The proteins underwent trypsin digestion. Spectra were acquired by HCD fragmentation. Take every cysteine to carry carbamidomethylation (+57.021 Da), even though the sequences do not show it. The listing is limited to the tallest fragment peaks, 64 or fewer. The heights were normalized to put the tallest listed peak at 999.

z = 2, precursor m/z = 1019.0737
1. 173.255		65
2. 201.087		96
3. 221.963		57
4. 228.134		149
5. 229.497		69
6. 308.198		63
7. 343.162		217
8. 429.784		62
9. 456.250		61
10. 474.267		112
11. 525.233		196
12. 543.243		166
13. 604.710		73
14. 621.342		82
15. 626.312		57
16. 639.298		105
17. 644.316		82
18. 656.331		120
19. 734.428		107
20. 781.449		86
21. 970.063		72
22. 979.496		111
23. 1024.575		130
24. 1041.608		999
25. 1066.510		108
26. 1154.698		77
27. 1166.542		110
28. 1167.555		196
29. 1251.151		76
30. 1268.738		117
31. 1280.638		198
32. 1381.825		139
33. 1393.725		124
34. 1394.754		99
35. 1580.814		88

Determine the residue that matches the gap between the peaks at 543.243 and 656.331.
The gap equals 113.088 and corresponds to leucine or isoleucine (L/I), which has a residue mass of 113.084.

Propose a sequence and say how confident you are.
EAINDIINLPPILFNVNK
Confidence: 99%

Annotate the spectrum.
y9 (1041.608), internal IND (343.162), b5-H2O (525.233), b5 (543.243), internal IN (228.134), y12 (1381.825), y9-NH3 (1024.575), b6 (656.331), y11 (1268.738), y4 (474.267), b9-NH3 (979.496), y6 (734.428), b6-NH3 (639.298), b2 (201.087), y5 (621.342), y10 (1154.698), internal LPP (308.198), internal INDI (456.250)

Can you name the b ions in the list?
b2, b5 and b6.

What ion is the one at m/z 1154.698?
m/z 1154.698 is identified as y10, representing the last 10 residues (LPPILFNVNK), charge 1+.

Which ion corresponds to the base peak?
The peak at m/z 1041.608 is y9: the last 9 residues (PPILFNVNK), charge 1+.

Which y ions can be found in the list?
y4, y5, y6, y9, y10, y11 and y12.